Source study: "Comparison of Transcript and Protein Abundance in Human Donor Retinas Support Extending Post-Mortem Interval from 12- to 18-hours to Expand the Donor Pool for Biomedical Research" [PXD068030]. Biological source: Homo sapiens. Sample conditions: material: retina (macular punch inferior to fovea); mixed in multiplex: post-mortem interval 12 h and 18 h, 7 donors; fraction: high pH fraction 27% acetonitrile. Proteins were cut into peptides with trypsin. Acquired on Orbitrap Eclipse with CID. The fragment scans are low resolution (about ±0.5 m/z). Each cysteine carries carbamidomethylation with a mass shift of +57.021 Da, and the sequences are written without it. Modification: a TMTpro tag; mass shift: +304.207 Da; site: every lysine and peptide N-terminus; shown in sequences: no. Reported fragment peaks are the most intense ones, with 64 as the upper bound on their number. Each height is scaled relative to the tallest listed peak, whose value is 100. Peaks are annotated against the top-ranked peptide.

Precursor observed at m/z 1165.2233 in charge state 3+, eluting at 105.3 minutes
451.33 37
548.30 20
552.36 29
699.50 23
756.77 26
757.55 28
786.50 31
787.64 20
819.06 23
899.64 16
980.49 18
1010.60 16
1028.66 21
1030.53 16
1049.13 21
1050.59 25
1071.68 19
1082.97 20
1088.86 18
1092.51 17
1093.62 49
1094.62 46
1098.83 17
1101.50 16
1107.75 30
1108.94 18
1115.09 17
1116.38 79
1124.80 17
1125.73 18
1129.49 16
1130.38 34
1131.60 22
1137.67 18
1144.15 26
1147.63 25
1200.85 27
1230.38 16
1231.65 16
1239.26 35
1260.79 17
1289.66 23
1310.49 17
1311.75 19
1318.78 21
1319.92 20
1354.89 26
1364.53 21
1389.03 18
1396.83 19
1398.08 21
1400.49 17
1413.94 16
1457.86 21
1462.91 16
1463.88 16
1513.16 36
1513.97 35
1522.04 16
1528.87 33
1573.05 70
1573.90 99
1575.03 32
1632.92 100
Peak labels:
451.33  y1 +K
552.36  y2 +T
699.50  y3 +F
786.50  y4 +S
899.64  y5 +L
1028.66  y6 +E
1573.90  y11
1092.51  y16^2+
1200.85  y18^2+ +GC
1364.53  y21^2+ +DVI
980.49  b6
1093.62  b7 +I
1457.86  b10 +GCF
1528.87  b11 +A
1522.04  b24^2+
1010.60  y6-H2O
787.64  y4 iso1
1575.03  y11 iso1
Leading candidate: FAENDVIGCFADFECGNDVELSFTK picked at isotope +1 0.60; alternatively FAENDVIGCFADFECGN(+0.98)DVELSFTK 0.20